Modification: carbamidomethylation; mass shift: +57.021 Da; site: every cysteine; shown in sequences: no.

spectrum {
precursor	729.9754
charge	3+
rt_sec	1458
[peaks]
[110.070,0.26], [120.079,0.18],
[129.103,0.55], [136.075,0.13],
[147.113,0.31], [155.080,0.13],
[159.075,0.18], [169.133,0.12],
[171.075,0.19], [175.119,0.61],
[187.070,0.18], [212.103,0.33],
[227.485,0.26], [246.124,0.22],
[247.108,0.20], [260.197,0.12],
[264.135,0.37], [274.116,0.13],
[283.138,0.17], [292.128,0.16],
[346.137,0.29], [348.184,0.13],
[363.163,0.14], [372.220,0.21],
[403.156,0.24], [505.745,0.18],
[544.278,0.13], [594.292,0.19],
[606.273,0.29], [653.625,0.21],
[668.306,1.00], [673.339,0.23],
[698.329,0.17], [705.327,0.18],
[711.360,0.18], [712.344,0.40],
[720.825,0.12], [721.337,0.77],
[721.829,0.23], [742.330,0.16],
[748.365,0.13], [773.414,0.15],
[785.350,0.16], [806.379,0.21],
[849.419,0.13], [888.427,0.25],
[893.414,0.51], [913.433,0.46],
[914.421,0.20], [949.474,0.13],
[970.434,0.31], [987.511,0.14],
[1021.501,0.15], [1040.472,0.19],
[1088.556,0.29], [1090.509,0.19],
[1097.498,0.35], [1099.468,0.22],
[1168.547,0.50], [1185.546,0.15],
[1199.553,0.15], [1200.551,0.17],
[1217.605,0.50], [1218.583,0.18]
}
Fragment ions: 175.119 is y1+, 913.433 is y9+, 264.135 is y4++, 212.103 is b2+, 970.434 is y10+, 110.070 is H immonium, 1099.468 is y11+, 698.329 is y6+, 283.138 is b3+, 785.350 is y7+
Leading candidate: NPAVMMGAEGMEGGASGNQHSR
Confidence in the match: fairly confident, 90%
Modifications: none
Chemical formula: C85H138N30O32S3
Error: -9.7 ppm
Order taken from the database: N1-P2, V4-M11, G14-A15, G17-N18, Q19-S21

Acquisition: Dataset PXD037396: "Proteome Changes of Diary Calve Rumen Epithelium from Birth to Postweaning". The sample was taken from Bos taurus. Recorded for this sample: strain: Holstein; material: rumen epithelium. Enzyme: trypsin. Instrument used: Q Exactive HF. Fragmentation used: HCD.